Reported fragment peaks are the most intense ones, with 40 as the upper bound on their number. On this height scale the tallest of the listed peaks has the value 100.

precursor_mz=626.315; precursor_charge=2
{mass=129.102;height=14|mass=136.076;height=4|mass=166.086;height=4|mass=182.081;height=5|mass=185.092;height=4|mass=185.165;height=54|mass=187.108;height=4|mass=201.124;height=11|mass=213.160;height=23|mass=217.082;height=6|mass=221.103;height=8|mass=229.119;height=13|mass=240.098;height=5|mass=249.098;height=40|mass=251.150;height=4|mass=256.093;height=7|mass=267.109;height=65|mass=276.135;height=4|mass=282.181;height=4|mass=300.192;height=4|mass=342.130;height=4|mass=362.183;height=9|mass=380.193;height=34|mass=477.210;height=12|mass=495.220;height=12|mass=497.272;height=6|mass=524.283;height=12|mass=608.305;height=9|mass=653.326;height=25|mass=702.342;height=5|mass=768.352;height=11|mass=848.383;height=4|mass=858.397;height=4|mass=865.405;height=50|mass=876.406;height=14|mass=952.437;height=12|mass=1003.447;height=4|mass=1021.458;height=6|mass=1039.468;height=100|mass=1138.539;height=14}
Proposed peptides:
1. IVSSPDESVRY, 99%
Modified residues: none
Theoretical neutral mass: 1250.6143 Da
Matched intensity: 55%
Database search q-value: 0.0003
Organism: Caenorhabditis elegans
Neutral mass: 1250.615 Da
Residues the ladder does not order: S8-R10
Peaks accounted for:
1039.47: y9+
185.17: a2+
865.41: y7+
653.33: y5+
213.16: b2+
1138.54: y10+
524.28: y4+
952.44: y8+
768.35: y6+
1021.46: y9-H2O+
217.08: internal-ES
182.08: y1+
282.18: b3-H2O+
136.08: imm. Y
848.38: y7-NH3+
187.11: internal-VS
300.19: b3+
342.13: internal-PDE
185.09: internal-SP

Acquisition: Organism: Caenorhabditis elegans. Recorded for this sample: strain: syp-4::ha(ie29); gfp::cosa-1(meIs8); genotype: HA-tagged SYP-4, GFP-tagged COSA-1; material: meiotic nuclei from germline; time: young adult (48 hours after L1); medium: peptone-enriched nematode growth medium with E. coli OP50; treatment: bait: anti-HA antibody (SYP-4::HA); extract: anti-HA immunoprecipitation, in-gel digestion. The proteins were cleaved with chymotrypsin.